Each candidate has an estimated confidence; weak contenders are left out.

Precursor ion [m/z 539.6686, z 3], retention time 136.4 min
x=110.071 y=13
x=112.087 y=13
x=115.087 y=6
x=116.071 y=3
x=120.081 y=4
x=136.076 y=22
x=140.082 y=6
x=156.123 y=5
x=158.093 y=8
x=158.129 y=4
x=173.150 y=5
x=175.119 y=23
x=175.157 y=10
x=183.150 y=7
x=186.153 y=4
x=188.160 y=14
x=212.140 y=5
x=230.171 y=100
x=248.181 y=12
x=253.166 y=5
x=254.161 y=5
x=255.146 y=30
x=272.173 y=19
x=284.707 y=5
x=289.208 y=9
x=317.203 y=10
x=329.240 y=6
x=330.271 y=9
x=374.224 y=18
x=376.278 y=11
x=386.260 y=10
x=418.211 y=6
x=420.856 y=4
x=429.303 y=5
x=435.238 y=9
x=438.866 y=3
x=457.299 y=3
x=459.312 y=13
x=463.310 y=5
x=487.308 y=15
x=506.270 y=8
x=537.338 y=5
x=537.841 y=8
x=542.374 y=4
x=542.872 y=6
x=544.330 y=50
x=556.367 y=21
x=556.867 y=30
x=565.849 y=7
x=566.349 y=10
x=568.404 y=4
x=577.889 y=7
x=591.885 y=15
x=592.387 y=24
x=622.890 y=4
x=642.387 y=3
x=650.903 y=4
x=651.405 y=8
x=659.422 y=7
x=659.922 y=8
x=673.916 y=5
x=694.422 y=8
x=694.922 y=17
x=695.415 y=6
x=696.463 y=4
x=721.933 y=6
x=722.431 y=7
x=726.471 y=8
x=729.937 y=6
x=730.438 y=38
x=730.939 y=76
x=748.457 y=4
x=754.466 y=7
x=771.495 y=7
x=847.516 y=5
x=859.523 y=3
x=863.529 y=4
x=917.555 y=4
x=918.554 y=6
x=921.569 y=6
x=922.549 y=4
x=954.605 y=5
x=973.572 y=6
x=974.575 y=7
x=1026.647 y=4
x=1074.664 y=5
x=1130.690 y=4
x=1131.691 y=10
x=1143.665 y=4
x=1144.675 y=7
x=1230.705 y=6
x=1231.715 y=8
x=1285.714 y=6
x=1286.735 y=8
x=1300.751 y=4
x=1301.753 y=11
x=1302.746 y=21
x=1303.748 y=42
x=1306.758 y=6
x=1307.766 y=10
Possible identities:
  [+229.1629]-SGLGPIK[+229.1629]AYPR [99%]
Mass error: +1.5 ppm
Cleavages seen: 9 of 10
Observed mass: 1615.984 Da
Residues the ladder does not order: P5-I6
Fragment ions: 112.09 Imm-R-NH3 | 136.08 Imm-Y | 158.09 y1-NH3 | 175.12 y1 | 230.17 whole tag | 254.16 y2-H2O | 255.15 y2-NH3 | 272.17 y2 | 289.21 a1 | 317.20 b1 | 374.22 b2 | 418.21 y3-NH3 | 435.24 y3 | 459.31 a3 | 487.31 b3 | 506.27 y4 | 537.34 y7++ | 544.33 b4 | 556.37 b7++ | 565.85 y8++ | 568.40 int PIK[+229.1629] | 591.89 b8++ | 642.39 y10-NH3++ | 650.90 y10++ | 726.47 a6 | 754.47 b6 | 863.53 y5 | 1130.69 y8

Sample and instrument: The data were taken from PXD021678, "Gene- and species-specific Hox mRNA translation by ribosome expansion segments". The sample was obtained from Mus musculus. Recorded for this sample: strain: C3H/10T1/2; material: cell lysate; extract: 4xS1m aptamer RNA pulldown, RNase A eluate. The proteins had been digested by trypsin. How were the spectra acquired? On LTQ Orbitrap Elite, using HCD.